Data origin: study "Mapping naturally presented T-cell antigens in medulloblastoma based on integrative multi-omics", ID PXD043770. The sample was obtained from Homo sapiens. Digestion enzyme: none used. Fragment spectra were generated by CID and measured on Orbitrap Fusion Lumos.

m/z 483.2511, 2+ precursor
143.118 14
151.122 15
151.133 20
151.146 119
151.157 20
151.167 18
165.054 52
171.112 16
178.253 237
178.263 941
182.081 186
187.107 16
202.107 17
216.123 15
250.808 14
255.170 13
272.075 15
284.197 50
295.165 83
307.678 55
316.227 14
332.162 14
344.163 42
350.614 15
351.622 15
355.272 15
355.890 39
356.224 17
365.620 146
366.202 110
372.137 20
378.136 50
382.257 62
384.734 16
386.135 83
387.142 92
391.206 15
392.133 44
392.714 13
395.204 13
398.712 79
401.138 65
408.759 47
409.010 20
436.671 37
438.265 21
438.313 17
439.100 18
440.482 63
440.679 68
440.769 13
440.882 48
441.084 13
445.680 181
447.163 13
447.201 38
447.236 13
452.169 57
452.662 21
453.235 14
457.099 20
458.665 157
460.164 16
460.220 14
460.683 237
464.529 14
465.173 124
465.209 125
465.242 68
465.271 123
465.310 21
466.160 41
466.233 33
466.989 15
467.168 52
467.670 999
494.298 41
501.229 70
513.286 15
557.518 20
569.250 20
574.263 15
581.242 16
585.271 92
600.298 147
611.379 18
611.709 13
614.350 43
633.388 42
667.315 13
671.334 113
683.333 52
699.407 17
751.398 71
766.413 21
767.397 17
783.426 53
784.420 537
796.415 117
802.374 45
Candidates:
#1 DVASQVALY	99%
Modifications: none; Calculated monoisotopic mass: 964.4866 Da; Precursor error: +1.1 ppm; Bonds covered: 5 of 8; Taxon: Homo sapiens
Annotated peaks:
- 182.081: y1
- 295.165: y2
- 366.202: y3
- 465.271: y4
- 751.398: y7
- 501.229: b5
- 600.298: b6
- 671.334: b7
- 784.420: b8
- 766.413: b8-H2O
- 767.397: b8-NH3
- 187.107: a2
- 284.197: int(VAL)